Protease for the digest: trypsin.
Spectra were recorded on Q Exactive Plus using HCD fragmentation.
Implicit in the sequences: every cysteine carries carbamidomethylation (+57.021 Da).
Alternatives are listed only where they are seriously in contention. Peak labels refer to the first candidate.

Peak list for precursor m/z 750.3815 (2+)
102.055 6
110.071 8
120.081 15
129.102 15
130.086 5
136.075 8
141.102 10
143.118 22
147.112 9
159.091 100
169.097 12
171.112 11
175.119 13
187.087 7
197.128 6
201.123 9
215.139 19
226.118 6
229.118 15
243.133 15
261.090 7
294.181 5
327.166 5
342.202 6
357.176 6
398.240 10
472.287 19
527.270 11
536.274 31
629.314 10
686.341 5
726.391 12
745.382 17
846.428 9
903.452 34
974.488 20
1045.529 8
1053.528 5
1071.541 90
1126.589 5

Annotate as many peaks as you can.
102.055 is a1, 141.102 is int PA-CO, 159.091 is imm W, 169.097 is int PA, 175.119 is y1, 197.128 is int PV, 201.123 is int VT, 215.139 is a2, 226.118 is int PAG, 243.133 is b2, 327.166 is int PAGT, 472.287 is y4, 527.270 is y11-H2O²⁺, 536.274 is y11²⁺, 629.314 is y12²⁺, 745.382 is y7, 846.428 is y8, 903.452 is y9, 974.488 is y10, 1053.528 is y11-H2O, 1071.541 is y11

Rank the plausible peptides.
ELWPAGTGSEPVTR (confidence 0.99)

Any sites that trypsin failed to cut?
Zero missed sites.